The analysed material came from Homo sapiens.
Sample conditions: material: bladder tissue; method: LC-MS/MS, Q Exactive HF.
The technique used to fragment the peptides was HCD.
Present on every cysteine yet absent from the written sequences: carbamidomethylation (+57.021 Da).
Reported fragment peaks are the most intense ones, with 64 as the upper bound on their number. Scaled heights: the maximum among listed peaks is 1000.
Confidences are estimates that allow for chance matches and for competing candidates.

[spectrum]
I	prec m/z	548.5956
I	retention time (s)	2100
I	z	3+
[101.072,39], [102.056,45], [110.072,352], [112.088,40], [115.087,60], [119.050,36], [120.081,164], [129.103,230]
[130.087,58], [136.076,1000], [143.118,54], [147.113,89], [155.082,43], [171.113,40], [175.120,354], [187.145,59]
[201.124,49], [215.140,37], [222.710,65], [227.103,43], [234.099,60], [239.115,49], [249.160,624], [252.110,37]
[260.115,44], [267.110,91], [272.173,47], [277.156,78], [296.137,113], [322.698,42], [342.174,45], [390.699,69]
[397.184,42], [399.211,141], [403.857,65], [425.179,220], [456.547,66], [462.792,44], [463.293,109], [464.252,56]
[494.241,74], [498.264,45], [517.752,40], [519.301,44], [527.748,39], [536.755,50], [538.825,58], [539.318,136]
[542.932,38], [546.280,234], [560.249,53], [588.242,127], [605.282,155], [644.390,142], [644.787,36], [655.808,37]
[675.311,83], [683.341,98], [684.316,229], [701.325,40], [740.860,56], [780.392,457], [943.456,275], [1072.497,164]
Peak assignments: immonium E = 102.056 | immonium H = 110.072 | immonium R-NH3 = 112.088 | immonium F = 120.081 | immonium Y = 136.076 | internal-IG-CO = 143.118 | internal-IG = 171.113 | y(1) = 175.120 | internal-TH = 239.115 | a(2) = 249.160 | internal-HE = 267.110 | b(2) = 277.156 | internal-GTH = 296.137 | y(5) 2+ = 342.174 | y(6) 2+ = 390.699 | y(3) = 399.211 | internal-GTHE = 425.179 | y(11) 3+ = 456.547 | y(12) 3+ = 494.241 | y(8)-H2O 2+ = 527.748 | y(8) 2+ = 536.755 | y(4) = 546.280 | y(9) 2+ = 605.282 | y(10) 2+ = 655.808 | y(11)-H2O 2+ = 675.311 | y(5) = 683.341 | y(11) 2+ = 684.316 | b(6) = 701.325 | y(12) 2+ = 740.860 | y(6) = 780.392 | y(7) = 943.456 | y(8) = 1072.497
Interpretation: YIGTHEYPHFSHR
Est. probability: 99%
Lower-ranked matches: none in contention
Modifications: none
Elemental formula: C76H102N22O20
Calculated mass: 1642.7641 Da
Error: +0.5 ppm
Intensity explained: 73%
Bond coverage: 11 of 12
Protein's organism: Homo sapiens
Neutral mass: 1642.765 Da
Stretches of unproven order: S11-H12